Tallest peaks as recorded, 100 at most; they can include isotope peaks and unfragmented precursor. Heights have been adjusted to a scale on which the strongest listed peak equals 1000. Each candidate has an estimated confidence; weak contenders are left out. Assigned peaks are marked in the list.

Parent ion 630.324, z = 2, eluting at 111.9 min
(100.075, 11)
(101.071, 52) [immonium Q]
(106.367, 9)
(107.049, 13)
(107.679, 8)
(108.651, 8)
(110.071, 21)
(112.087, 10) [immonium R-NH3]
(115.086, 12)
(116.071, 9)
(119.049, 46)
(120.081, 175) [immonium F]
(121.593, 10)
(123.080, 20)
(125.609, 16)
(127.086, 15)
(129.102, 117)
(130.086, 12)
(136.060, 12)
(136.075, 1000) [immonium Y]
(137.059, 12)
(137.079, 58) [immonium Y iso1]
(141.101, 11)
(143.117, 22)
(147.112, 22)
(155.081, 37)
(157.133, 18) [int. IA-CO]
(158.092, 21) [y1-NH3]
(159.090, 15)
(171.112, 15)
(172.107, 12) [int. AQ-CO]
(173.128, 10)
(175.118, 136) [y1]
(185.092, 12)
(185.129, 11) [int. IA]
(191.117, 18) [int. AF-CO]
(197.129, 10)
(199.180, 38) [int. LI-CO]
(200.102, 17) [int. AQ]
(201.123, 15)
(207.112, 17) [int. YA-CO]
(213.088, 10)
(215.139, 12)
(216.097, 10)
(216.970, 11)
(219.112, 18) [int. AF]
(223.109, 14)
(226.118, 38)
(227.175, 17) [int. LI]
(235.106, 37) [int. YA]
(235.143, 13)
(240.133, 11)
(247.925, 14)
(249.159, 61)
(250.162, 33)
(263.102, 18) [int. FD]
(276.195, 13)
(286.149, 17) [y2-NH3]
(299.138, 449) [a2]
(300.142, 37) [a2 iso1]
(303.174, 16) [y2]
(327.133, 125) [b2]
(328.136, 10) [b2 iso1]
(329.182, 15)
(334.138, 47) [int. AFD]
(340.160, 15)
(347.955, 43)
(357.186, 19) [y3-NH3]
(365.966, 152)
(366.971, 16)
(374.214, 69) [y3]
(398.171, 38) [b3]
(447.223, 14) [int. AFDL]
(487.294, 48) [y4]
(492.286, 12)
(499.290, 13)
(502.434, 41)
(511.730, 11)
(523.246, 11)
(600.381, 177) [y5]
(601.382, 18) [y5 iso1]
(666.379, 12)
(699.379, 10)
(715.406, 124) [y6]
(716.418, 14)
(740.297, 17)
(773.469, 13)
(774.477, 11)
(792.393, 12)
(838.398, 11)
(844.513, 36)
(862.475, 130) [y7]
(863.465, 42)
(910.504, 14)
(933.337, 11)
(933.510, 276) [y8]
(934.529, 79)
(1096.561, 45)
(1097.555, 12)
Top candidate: YYAFDLIAQR [0.99]
Monoisotopic mass: 1258.6346 Da
Intensity explained: 70%
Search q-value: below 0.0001
Organism: Homo sapiens
Measured neutral mass: 1258.633 Da

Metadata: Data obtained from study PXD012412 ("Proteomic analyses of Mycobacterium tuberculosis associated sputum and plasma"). Species listed for the study: Mycobacterium tuberculosis and Homo sapiens. The sample: extract: FASP tryptic digest. The digest was prepared with trypsin. Run on Q Exactive, fragmented with HCD.